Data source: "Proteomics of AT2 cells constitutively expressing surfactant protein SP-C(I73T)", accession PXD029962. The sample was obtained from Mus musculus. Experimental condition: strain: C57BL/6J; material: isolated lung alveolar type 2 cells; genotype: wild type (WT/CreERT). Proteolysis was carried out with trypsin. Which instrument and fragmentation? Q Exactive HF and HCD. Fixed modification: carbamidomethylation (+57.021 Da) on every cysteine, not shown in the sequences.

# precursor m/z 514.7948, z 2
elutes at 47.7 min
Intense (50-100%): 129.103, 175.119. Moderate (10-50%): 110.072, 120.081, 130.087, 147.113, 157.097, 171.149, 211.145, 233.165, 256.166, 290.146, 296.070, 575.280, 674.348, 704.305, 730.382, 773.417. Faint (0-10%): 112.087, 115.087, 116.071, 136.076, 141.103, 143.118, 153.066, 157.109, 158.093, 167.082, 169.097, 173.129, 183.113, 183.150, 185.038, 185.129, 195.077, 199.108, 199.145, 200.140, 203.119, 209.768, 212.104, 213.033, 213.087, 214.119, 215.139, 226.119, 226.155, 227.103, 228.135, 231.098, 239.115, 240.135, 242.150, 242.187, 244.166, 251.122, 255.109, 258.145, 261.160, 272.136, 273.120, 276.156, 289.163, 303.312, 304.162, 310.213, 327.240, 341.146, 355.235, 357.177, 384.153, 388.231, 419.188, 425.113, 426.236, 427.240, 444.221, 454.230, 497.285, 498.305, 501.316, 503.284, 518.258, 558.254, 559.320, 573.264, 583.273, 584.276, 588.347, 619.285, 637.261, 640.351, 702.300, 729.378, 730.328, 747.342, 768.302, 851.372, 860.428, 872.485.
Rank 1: GVVVVGVEDR
P(correct): 90%
Elemental formula: C44H77N13O15; Explained intensity: 49%; Backbone bonds with an ion: 8 of 9; Source protein: Translational activator of cytochrome c oxidase 1 (Taco1, Q8K0Z7); Protein's organism: Mus musculus; Order not fixed by the main ion series: G1-V2
Assigned peaks: 175.119 is y1; 290.146 is y2; 419.188 is y3; 518.258 is y4; 575.280 is y5; 674.348 is y6; 773.417 is y7; 872.485 is y8; 157.097 is b2; 256.166 is b3; 355.235 is b4; 157.109 is y1-H2O; 158.093 is y1-NH3; 272.136 is y2-H2O; 273.120 is y2-NH3; 558.254 is y5-NH3; 129.103 is a2; 327.240 is a4; 171.149 is int. VV-CO; 199.145 is int. VV; 112.087 is imm. R-NH3